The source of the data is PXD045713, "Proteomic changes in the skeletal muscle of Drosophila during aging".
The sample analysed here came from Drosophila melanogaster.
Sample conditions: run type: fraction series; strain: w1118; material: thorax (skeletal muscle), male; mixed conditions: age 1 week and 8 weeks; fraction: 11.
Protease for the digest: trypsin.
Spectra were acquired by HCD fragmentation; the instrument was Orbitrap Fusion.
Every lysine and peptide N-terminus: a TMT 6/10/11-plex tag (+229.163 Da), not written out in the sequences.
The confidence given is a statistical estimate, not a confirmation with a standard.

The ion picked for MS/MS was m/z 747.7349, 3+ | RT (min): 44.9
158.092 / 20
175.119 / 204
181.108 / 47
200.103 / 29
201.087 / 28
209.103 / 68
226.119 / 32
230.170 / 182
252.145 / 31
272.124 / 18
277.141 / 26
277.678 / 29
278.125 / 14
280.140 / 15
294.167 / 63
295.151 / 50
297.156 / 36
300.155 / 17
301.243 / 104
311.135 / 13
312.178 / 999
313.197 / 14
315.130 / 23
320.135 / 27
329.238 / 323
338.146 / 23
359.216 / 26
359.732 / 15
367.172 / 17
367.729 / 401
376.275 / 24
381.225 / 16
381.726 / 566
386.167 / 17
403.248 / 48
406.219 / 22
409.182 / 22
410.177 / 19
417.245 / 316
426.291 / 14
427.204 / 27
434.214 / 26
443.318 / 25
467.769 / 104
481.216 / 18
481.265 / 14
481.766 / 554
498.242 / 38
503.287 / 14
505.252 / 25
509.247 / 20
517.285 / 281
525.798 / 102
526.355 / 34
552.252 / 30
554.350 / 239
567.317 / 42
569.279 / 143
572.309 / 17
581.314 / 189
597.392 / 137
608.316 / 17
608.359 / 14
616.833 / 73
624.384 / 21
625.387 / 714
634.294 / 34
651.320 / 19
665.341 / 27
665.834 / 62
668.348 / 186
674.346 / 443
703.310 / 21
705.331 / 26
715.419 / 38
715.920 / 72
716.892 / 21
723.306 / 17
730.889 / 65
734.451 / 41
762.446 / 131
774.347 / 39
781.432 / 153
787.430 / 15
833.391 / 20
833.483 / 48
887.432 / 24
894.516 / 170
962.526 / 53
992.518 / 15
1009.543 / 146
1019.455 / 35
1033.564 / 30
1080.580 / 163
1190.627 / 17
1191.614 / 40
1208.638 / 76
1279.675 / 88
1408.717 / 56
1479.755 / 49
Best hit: VPQAHAEAQADLLVAADHR
Match confidence: confident
Modifications: only the fixed ones; Chemical formula: C94[13C]4H158N29[15N]O30; Theoretical neutral mass: 2240.1865 Da; Mass error: -1.6 ppm; Intensity explained: 86%; Backbone bonds with an ion: 18 of 18; Measured neutral mass: 2240.183 Da
Labelled peaks: 158.092 is y1-NH3+; 175.119 is y1+; 181.108 is internal AH-CO; 200.103 is internal QA; 201.087 is internal AE; 209.103 is internal AH; 226.119 is internal PQ; 230.170 is tag ion; 272.124 is internal AEA; 280.140 is internal AHA; 294.167 is y2-H2O+; 295.151 is y2-NH3+; 297.156 is internal PQA; 300.155 is internal ADL; 301.243 is a1+; 312.178 is y2+; 315.130 is internal QAD; 320.135 is internal HAE-H2O; 329.238 is b1+; 338.146 is internal HAE; 381.726 is b5++; 386.167 is internal AQAD; 409.182 is internal AHAE; 410.177 is y3-NH3+; 417.245 is b6++; 426.291 is b2+; 427.204 is y3+; 434.214 is internal PQAH; 481.216 is y4-NH3+; 481.766 is b7++; 498.242 is y4+; 505.252 is internal PQAHA; 517.285 is b8++; 526.355 is a3+; 552.252 is y5-NH3+; 554.350 is b3+; 569.279 is y5+; 572.309 is b9-H2O++; 581.314 is b9++; 597.392 is a4+; 608.316 is b10-NH3++; 608.359 is b4-NH3+; 616.833 is b10++; 625.387 is b4+; 634.294 is internal PQAHAE; 651.320 is y6-NH3+; 665.341 is b11-H2O++; 665.834 is b11-NH3++; 668.348 is y6+; 674.346 is b11++; 730.889 is b12++; 734.451 is a5+; 762.446 is b5+; 781.432 is y7+; 787.430 is b13++; 833.483 is b6+; 894.516 is y8+; 962.526 is b7+; 992.518 is y9-NH3+; 1009.543 is y9+; 1033.564 is b8+; 1080.580 is y10+; 1190.627 is y11-H2O+; 1191.614 is y11-NH3+; 1208.638 is y11+; 1279.675 is y12+; 1408.717 is y13+; 1479.755 is y14+